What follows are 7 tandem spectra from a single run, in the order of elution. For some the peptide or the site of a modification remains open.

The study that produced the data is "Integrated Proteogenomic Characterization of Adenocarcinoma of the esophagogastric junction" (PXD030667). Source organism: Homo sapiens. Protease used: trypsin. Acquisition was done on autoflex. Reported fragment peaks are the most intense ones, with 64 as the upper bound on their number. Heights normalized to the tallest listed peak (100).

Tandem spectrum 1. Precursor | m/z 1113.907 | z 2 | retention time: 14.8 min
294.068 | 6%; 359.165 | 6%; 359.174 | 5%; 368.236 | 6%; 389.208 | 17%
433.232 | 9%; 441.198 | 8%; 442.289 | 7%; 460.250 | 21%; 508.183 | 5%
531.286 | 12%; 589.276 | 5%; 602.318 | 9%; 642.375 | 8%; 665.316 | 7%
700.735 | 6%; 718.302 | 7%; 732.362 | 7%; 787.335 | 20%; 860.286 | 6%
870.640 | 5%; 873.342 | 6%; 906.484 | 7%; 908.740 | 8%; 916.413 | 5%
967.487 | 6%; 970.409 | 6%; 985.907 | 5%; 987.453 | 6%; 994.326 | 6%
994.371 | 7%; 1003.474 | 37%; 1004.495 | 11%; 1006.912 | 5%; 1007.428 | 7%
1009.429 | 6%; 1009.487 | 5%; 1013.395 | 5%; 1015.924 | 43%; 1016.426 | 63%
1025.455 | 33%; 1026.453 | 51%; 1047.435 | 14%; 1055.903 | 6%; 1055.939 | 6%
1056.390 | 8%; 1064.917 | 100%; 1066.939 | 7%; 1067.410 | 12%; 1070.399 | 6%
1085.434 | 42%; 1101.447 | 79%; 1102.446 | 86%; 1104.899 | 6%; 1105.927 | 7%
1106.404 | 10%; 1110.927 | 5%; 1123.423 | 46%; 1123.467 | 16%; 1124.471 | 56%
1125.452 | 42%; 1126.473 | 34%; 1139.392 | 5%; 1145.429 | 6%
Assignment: SDREETES[+79.9663]S[+79.9663]EGEEAAAGGGAK (unlikely, 30%) or S[+79.9663]DREETES[+79.9663]SEGEEAAAGGGAK (unlikely, 25%) or S[+79.9663]DREETESS[+79.9663]EGEEAAAGGGAK (unlikely, 20%) or S[+79.9663]DREET[+79.9663]ESSEGEEAAAGGGAK (unlikely, 10%)
The fragments leave the site open.
From protein: Ceramide synthase 2 (CERS2, Q96G23); Protein positions: 341-361; Neutral mass: 2225.799 Da
Explained peaks, taking the likeliest candidate:
b3+: 359.165
y5+: 389.208
y6+: 460.250
y7+: 531.286
y8+: 602.318
b6+: 718.302
p-H3PO4++: 1064.917
y20++: 1070.399
p-H2O++: 1104.899

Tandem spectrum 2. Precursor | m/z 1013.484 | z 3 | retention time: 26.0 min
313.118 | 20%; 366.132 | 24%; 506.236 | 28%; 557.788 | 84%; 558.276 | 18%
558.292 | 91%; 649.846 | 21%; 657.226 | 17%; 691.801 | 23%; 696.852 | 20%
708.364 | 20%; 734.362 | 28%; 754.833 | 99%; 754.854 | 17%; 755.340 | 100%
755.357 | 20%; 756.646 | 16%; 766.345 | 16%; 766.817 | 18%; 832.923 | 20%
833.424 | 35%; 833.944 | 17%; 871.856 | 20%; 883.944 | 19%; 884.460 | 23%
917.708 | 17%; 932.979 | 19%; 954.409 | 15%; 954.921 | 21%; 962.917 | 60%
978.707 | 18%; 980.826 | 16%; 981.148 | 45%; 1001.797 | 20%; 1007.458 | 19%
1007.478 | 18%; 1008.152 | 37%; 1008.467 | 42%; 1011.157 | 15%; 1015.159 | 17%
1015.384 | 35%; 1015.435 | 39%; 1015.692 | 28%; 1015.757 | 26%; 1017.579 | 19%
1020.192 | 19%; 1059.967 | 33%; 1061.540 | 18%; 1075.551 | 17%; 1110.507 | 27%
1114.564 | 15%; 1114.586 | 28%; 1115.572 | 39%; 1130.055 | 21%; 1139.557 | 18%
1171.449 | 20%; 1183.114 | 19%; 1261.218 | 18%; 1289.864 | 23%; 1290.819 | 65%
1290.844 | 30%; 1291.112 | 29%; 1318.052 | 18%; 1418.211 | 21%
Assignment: NSQKHS[+79.9663]PTSEPTPPGDALPPVSSPHTHR (unlikely, 20%) or NSQKHSPTSEPT[+79.9663]PPGDALPPVSSPHTHR (unlikely, 15%) or NSQKHSPTS[+79.9663]EPTPPGDALPPVSSPHTHR (unlikely, 15%)
The fragments leave the site open.
Neutral mass: 3037.430 Da
Explained peaks, taking the likeliest candidate:
y10++: 557.788
y10++ M+1: 558.292
y12++: 649.846
y6+: 734.362
y16++: 832.923
y16++ M+1: 833.424
b18-NH3++: 954.409
b18++: 962.917
p-H2O+++: 1007.478
b20++: 1059.967
y10+: 1114.564
y22-H2O++: 1130.055

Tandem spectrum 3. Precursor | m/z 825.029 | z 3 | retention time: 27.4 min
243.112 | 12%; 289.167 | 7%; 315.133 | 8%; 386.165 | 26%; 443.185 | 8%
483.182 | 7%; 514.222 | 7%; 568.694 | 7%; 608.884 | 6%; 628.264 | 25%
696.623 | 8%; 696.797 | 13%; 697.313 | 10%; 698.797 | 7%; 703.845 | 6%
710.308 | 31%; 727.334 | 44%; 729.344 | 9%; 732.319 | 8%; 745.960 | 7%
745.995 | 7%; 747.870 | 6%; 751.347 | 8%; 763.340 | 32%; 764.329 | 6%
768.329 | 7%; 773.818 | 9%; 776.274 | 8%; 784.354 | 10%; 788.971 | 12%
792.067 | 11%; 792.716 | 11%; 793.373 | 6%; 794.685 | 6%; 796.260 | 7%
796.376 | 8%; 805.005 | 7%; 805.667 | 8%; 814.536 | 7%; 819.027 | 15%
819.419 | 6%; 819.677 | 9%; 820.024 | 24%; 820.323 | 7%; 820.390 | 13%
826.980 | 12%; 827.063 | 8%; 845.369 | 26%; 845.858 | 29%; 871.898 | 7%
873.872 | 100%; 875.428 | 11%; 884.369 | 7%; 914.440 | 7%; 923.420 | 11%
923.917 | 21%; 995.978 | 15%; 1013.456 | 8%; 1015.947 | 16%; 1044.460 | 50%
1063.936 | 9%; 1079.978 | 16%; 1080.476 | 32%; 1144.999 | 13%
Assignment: ANEAGGQVGPEAPRPPETS[+79.9663]PEM[+15.9949]R (likely, 80%) or ANEAGGQVGPEAPRPPET[+79.9663]SPEM[+15.9949]R (unlikely, 10%)
The fragments leave the site open.
From protein: EH domain-binding protein 1-like protein 1 (EHBP1L1, Q8N3D4); Protein positions: 267-289; Neutral mass: 2472.065 Da
Explained peaks, taking the likeliest candidate:
b3+: 315.133
b4+: 386.165
b5+: 443.185
b6-NH3+: 483.182
b7+: 628.264
y11++: 696.797
b8-NH3+: 710.308
b8+: 727.334
y12++: 732.319
y21+++: 763.340
b9+: 784.354
y14-H3PO4++: 796.376
p-H2O+++: 819.027
b17-H2O++: 820.390
y14++: 845.369
y15++: 873.872
b19-H3PO4++: 914.440
y16++: 923.420
y16++ M+1: 923.917
y18++: 1015.947
y19++: 1044.460
y20++: 1079.978
y20++ M+1: 1080.476

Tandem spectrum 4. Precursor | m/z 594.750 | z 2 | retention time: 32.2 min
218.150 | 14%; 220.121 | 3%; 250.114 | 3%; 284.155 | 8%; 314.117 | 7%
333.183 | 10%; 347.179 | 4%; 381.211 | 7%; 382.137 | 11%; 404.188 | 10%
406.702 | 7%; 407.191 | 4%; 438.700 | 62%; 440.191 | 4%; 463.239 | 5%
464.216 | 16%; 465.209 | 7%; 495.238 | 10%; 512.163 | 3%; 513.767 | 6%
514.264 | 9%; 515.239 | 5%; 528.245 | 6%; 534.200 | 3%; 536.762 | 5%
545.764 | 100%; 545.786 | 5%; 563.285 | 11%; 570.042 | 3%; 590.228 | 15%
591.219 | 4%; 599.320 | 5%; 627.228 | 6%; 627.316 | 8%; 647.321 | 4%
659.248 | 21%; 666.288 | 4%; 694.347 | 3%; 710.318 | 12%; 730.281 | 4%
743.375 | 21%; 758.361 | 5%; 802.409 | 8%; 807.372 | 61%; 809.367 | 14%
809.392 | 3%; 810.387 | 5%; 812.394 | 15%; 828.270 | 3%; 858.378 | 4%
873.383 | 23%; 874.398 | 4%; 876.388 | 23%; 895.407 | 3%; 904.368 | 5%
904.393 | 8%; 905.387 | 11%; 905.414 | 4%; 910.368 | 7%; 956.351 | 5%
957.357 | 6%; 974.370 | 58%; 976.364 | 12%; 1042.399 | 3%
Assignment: TIS[+79.9663]PM[+15.9949]VMDAK (confident, 99%)
Mods: phosphorylation on S3 and oxidation on M5; Calculated mass: 1187.4967 Da; Cleavages seen: 7 of 9; From protein: Vinculin (VCL, P18206); Protein positions: 793-802; Neutral mass: 1187.485 Da
Explained peaks:
y2+: 218.150
b4-H3PO4+: 381.211
b3+: 382.137
y7++: 404.188
y8-H3PO4++: 438.700
y4+: 464.216
y9-H3PO4++: 495.238
b5-H3PO4+: 528.245
p-H3PO4++: 545.764
y5+: 563.285
internal PM[+15.9949]VMD: 590.228
b6-H3PO4+: 627.316
y6+: 710.318
y7-CH4SO+: 743.375
b7-H3PO4+: 758.361
y7+: 807.372
b8-H3PO4+: 873.383
y8-H3PO4+: 876.388
y8-CH4SO+: 910.368
y8-H2O+: 956.351
y8+: 974.370
b9+: 1042.399

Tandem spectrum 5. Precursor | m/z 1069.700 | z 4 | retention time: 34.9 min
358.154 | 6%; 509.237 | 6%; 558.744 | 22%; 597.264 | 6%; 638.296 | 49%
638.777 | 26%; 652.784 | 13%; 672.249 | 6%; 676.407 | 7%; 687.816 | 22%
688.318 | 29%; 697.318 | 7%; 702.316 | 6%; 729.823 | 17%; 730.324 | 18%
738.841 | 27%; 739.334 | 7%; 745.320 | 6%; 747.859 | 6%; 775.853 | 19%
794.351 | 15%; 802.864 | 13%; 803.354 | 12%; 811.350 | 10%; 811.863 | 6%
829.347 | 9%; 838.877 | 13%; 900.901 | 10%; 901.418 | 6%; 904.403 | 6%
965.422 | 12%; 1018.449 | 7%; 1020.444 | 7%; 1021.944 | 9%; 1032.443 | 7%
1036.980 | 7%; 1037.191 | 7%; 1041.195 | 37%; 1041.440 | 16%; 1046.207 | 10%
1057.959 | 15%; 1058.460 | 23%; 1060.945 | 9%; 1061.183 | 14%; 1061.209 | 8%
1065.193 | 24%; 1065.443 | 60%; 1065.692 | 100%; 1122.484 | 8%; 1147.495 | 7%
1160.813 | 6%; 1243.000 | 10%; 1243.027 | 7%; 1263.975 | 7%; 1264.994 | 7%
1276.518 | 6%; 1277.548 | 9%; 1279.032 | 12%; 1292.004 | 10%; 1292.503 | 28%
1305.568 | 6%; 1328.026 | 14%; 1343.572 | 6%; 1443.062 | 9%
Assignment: QPQENTTHVEEVTEAGDS[+79.9663]EGEQSYFVSTPDEHPGGHDR (possible, 40%) or QPQENT[+79.9663]THVEEVTEAGDSEGEQSYFVSTPDEHPGGHDR (unlikely, 25%) or QPQENTT[+79.9663]HVEEVTEAGDSEGEQSYFVSTPDEHPGGHDR (unlikely, 20%)
The fragments leave the site open.
From protein: Synemin (SYNM, O15061); Protein positions: 807-844; Neutral mass: 4274.771 Da
Explained peaks, taking the likeliest candidate:
b9-H2O++: 509.237
y10++: 558.744
b5+: 597.264
y6+: 638.296
b11-NH3++: 638.777
y12++: 652.784
b12-H2O++: 687.816
b12-H2O++ M+1: 688.318
y13++: 702.316
b13-NH3++: 738.841
y14++: 775.853
b14-H2O++: 802.864
b14-NH3++: 803.354
b14++: 811.863
b15-NH3++: 838.877
y16++: 900.901
y8+: 904.403
b9-NH3+: 1018.449
y18-H2O++: 1020.444
b19-H3PO4++: 1032.443
y19++: 1057.959
y19++ M+1: 1058.460
b20-H3PO4++: 1060.945
p-H2O++++: 1065.193
p-NH3++++: 1065.443
p-NH3++++ M+1: 1065.692
y20++: 1122.484
b10-NH3+: 1147.495
y23-H3PO4++: 1243.027
y23++: 1292.004
y23++ M+1: 1292.503

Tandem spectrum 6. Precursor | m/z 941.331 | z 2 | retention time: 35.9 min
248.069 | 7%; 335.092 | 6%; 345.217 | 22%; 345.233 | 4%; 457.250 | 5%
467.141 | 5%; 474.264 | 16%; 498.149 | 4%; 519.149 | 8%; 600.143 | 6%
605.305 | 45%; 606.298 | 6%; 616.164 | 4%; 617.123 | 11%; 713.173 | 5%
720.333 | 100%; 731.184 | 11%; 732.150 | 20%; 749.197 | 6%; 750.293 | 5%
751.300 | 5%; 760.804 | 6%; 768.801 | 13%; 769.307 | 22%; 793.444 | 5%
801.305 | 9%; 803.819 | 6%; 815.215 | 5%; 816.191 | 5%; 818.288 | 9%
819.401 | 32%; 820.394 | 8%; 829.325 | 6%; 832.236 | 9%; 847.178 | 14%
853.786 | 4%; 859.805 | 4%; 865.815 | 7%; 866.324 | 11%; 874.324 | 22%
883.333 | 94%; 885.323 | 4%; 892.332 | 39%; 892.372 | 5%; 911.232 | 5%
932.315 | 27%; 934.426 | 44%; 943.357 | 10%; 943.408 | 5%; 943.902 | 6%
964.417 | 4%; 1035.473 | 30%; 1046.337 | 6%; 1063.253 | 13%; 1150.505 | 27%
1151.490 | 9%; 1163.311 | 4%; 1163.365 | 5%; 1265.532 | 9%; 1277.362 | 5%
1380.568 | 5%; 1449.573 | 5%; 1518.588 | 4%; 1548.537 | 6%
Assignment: C[+57.0215]SSS[+79.9663]DDDTDVDMEGLR (likely, 80%) or C[+57.0215]SS[+79.9663]SDDDTDVDMEGLR (unlikely, 15%)
The fragments leave the site open.
From protein: Pre-B-cell leukemia transcription factor-interacting protein 1 (PBXIP1, Q96AQ6); Protein positions: 145-160; Neutral mass: 1880.647 Da
Explained peaks, taking the likeliest candidate:
b2+: 248.069
y4+: 474.264
b5-H3PO4+: 519.149
y5+: 605.305
b5+: 617.123
y6+: 720.333
b6+: 732.150
b7-H3PO4+: 749.197
y14-H3PO4++: 768.801
y14-H3PO4++ M+1: 769.307
y7+: 819.401
b7+: 847.178
p-H3PO4++: 892.332
p-H2O++: 932.315
y8+: 934.426
y9+: 1035.473
b9+: 1063.253
y10+: 1150.505
y11+: 1265.532
y12+: 1380.568
y13-H3PO4+: 1449.573

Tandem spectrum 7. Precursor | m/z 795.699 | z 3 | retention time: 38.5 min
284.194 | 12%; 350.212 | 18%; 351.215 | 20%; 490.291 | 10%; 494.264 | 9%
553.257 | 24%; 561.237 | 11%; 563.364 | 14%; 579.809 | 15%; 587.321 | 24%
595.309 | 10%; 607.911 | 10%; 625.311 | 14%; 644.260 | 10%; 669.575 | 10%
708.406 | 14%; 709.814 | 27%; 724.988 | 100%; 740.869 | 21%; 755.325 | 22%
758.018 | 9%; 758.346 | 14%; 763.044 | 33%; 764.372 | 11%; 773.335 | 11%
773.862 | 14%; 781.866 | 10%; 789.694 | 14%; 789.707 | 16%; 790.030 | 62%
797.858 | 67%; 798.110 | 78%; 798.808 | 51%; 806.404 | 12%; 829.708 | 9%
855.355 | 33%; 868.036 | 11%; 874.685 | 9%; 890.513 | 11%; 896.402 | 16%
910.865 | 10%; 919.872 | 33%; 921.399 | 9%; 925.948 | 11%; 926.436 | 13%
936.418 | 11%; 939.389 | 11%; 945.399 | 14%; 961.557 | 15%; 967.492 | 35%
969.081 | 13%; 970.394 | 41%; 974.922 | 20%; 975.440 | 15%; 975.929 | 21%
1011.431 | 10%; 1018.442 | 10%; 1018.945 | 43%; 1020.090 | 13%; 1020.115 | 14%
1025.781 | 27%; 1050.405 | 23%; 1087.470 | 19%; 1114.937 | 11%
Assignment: LVHSGSGC[+57.0215]RS[+79.9663]PSLGSDLTFATR (possible, 55%) or LVHSGSGC[+57.0215]RSPS[+79.9663]LGSDLTFATR (unlikely, 15%) or LVHSGS[+79.9663]GC[+57.0215]RSPSLGSDLTFATR (unlikely, 15%)
The fragments leave the site open.
From protein: Beta-2-syntrophin (SNTB2, Q13425); Protein positions: 384-405; Neutral mass: 2384.075 Da
Explained peaks, taking the likeliest candidate:
b3+: 350.212
b5+: 494.264
b10++: 561.237
y5+: 595.309
b12-H2O++: 644.260
y6+: 708.406
b13++: 709.814
y20+++: 724.988
p-H3PO4+++: 763.044
b15-NH3++: 773.335
p-H2O+++: 789.707
p-NH3+++: 790.030
y7-NH3+: 806.404
y18-H3PO4++: 925.948
y9+: 967.492
y18++: 974.922
b19-NH3++: 1011.431
y19++: 1018.442